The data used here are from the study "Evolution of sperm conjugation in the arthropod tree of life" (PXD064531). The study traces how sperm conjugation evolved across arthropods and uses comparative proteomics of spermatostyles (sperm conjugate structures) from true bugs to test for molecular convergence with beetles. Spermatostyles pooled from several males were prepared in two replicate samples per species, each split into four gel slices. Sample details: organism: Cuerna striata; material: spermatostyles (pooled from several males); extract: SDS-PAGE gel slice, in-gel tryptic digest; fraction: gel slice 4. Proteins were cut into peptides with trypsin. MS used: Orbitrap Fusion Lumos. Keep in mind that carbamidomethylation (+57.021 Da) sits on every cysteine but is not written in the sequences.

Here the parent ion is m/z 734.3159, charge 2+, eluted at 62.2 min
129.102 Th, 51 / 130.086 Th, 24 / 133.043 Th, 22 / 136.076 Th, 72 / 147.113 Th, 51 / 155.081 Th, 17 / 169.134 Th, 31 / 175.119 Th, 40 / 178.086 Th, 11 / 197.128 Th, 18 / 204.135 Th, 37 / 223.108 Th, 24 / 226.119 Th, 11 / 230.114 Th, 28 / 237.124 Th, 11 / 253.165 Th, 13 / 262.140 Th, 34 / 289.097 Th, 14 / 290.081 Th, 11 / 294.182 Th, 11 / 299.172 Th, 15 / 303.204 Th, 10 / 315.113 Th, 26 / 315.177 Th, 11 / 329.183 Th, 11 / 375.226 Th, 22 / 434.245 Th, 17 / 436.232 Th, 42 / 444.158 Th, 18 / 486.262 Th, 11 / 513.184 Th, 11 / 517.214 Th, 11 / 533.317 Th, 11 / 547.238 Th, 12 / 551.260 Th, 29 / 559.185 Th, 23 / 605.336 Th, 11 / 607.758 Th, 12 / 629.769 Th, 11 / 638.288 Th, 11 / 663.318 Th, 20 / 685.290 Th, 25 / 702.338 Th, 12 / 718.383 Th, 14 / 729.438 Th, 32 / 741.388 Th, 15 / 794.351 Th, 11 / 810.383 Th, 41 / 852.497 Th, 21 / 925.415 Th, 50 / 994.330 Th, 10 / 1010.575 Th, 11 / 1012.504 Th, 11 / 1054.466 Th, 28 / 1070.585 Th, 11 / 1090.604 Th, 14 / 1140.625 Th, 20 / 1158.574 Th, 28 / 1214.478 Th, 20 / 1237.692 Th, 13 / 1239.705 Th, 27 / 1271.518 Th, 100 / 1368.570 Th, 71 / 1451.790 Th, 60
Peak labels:
- 129.102: y1-18
- 130.086: y1-17
- 133.043: immonium C(cam)
- 147.113: y1
- 169.134: a2
- 197.128: b2
- 262.140: y2
- 315.113: internal-PGC
- 375.226: y3
- 444.158: internal-PGCE
- 486.262: y4-17
- 517.214: internal-CQLD
- 559.185: internal-PGCED
- 607.758: y9^2
- 663.318: y5
- 810.383: y6
- 925.415: y7
- 1054.466: y8
- 1214.478: y9
- 1271.518: y10
- 1368.570: y11
Peptide call: VPGCEDFCQLDK, very strong, 99%
Modified residues: only the fixed ones; Formula: C61H94N16O22S2; Theoretical neutral mass: 1466.6170 Da; Mass error: +0.2 ppm; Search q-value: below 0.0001